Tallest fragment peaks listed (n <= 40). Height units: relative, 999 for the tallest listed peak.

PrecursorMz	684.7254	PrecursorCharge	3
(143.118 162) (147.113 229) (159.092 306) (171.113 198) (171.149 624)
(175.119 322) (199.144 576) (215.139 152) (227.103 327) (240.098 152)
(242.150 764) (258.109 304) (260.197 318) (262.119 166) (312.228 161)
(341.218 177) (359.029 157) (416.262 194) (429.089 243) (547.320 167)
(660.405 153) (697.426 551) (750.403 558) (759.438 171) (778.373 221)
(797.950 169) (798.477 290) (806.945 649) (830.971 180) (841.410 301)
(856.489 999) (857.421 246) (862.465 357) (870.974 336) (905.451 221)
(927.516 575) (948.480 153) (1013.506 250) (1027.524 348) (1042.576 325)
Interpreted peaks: int(LG-CO) (143.118), imm W (159.092), int(LG) (171.113), a2+ (171.149), y1+ (175.119), b2+ (199.144), int(IQ) (242.150), b3+ (312.228), int(VIQ) (341.218), y4+ (416.262), y14++ (750.403), y7+ (759.438), y15++ (806.945), y8+ (856.489), y16-NH3++ (862.465), y16++ (870.974), y17++ (927.516), y9+ (1042.576)
Proposed peptides: {"VVIQLGQSGKWPTELGALR": 0.99}
Modifications: none; Chemical formula: C93H154N26O26; Monoisotopic mass: 2051.1528 Da; Precursor error: +0.8 ppm; Explained intensity: 58%; Bonds covered: 9 of 18; Source protein: Nucleolar protein 6 (Mat89Ba, Q8IH00); Location: 733-751; Observed mass: 2051.154 Da; Order not shown by the fragments: G6-K10, T13-L15, G16-L18

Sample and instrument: Source organism: Drosophila melanogaster. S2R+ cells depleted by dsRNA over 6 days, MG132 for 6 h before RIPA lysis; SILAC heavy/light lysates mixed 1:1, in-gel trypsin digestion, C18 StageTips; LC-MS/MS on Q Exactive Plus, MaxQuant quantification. Experimental condition: strain: S2R+; material: cells; genotype: control knockdown (lacZ dsRNA). Digested with trypsin. Acquisition: HCD on Q Exactive Plus.